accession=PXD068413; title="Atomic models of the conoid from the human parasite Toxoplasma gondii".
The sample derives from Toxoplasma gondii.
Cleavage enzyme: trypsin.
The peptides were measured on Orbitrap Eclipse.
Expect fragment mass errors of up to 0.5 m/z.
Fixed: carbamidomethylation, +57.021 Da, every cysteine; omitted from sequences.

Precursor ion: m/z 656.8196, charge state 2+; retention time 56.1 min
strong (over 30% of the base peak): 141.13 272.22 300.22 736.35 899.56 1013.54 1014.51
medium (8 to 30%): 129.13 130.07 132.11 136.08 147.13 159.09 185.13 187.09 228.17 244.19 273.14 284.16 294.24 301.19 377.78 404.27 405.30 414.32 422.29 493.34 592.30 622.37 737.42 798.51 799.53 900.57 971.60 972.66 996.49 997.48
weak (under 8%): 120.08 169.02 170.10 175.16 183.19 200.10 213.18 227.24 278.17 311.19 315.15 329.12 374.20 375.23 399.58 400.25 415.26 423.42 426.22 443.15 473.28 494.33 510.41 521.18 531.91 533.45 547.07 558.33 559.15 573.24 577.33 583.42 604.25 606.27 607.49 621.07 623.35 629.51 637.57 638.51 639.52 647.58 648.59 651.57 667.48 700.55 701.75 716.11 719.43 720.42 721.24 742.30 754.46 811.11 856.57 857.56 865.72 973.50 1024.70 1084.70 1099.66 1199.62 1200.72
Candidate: LWNYNEAQFK
Reliability: 0.99
Elemental formula: C62H85N15O17
Intensity explained: 51%
Bonds covered: 9 of 9
Protein: Uncharacterized protein (TGME49_224700, S8F0H4)
Observed mass: 1311.625 Da
Order not fixed by the main ion series: none
Peak identities:
120.08: Imm-F
129.13: y1-18
130.07: y1-17
136.08: Imm-Y
147.13: y1
159.09: Imm-W
272.22: a2
294.24: y2
300.22: b2
404.27: y3-18
405.30: y3-17
414.32: b3
415.26: b3 M+1
422.29: y3
423.42: y3 M+1
493.34: y4
494.33: y4 M+1
577.33: b4
622.37: y5
623.35: y5 M+1
719.43: y6-17
736.35: y6
737.42: y6 M+1
899.56: y7
900.57: y7 M+1
996.49: y8-17
997.48: y8-17 M+1
1013.54: y8
1014.51: y8 M+1
1199.62: y9